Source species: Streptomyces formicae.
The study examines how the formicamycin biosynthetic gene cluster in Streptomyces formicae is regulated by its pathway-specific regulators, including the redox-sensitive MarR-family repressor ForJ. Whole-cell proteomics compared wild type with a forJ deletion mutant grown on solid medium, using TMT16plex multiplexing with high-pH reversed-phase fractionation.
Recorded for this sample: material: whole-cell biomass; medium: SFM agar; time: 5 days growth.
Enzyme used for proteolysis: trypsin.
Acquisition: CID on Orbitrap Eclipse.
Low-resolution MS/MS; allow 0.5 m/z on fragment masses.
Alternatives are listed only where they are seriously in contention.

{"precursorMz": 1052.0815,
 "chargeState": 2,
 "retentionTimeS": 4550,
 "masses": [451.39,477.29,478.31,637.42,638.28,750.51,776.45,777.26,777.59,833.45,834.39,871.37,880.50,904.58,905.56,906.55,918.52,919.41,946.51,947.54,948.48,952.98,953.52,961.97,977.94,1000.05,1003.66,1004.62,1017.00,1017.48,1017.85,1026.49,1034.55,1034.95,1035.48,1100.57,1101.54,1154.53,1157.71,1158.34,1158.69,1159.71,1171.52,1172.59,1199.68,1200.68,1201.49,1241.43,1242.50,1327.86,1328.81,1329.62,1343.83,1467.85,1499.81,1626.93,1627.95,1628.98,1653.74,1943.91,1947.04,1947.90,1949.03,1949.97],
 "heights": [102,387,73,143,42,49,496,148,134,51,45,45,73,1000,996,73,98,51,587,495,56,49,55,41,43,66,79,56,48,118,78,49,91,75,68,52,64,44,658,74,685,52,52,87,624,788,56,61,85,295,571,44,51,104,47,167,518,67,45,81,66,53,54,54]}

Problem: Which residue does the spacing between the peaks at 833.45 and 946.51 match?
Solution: Peak-to-peak difference 113.06; matches leucine or isoleucine (L/I), residue mass 113.08.

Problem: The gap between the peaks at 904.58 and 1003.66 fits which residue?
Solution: A residue mass of 99.07, that of valine (V), matches the observed gap of 99.08.

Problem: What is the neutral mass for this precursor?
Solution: 2102.148 Da = 2 × (m/z − 1.00728).

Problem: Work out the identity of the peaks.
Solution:
y1: 451.39
y3: 637.42
y4: 750.51
y6: 904.58
y7: 1003.66
y9: 1157.71
y11: 1327.86
y14: 1626.93
b2: 477.29
b5: 776.45
b6: 833.45
b7: 946.51
b9: 1100.57
b10: 1199.68
b8-NH3: 1026.49
a7: 918.52
b2 M+1: 478.31
y3 M+1: 638.28
b5 M+1: 777.26
y7 M+1: 1004.62

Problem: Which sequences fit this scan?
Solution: (tmtpro)-GDPSDGLPGVPGIGEK(tmtpro) (0.99)

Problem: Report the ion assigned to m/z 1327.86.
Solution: The annotation at m/z 1327.86 is y11, which stands for the last 11 residues (GLPGVPGIGEK), charge 1+.

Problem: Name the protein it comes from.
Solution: 5'-3' exonuclease (KY5_1422, A0A291Q3U6), residues 191 to 206; it is shared, with other genes numbering 1.